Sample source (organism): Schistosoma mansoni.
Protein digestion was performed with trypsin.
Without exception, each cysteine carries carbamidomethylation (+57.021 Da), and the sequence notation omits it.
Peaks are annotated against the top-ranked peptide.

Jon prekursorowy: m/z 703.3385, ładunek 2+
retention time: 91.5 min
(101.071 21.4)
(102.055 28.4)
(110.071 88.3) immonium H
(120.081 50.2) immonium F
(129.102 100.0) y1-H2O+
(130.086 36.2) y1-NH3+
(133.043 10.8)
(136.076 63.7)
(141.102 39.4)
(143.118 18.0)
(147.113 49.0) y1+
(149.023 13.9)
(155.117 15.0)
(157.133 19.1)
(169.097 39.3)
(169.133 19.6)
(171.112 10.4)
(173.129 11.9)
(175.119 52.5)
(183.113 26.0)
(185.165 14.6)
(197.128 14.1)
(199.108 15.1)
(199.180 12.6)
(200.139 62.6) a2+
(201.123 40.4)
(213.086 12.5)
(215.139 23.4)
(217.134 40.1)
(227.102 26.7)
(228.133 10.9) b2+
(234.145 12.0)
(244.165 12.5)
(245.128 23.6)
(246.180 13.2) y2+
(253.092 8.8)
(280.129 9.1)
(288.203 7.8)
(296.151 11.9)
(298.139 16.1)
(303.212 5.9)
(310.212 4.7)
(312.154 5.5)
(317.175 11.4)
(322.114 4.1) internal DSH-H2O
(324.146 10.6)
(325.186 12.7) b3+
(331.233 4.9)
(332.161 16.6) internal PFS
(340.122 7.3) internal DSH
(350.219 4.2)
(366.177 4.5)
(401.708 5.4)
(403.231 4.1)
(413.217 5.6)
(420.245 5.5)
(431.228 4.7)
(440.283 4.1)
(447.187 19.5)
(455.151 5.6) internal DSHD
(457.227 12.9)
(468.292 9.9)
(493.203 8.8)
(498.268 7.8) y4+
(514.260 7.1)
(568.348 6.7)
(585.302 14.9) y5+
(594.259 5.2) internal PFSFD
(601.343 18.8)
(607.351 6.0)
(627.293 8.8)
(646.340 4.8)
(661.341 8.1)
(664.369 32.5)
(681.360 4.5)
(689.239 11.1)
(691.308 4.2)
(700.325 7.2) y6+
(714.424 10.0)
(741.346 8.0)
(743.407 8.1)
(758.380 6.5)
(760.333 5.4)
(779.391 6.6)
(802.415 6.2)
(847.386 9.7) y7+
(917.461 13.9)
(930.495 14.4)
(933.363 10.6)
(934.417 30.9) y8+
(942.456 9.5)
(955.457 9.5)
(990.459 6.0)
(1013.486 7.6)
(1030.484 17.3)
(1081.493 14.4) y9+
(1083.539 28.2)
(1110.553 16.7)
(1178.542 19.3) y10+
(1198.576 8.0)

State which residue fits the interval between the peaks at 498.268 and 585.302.
Taking the difference yields 87.034, in agreement with serine (S), residue mass 87.032.

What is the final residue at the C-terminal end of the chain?
The residue is lysine (K).

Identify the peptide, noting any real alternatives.
#1 NLPFSFDSHDVK, probability 0.99

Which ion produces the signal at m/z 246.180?
Peak at m/z 246.180, assigned y2+: the last 2 residues (VK), charge 1+.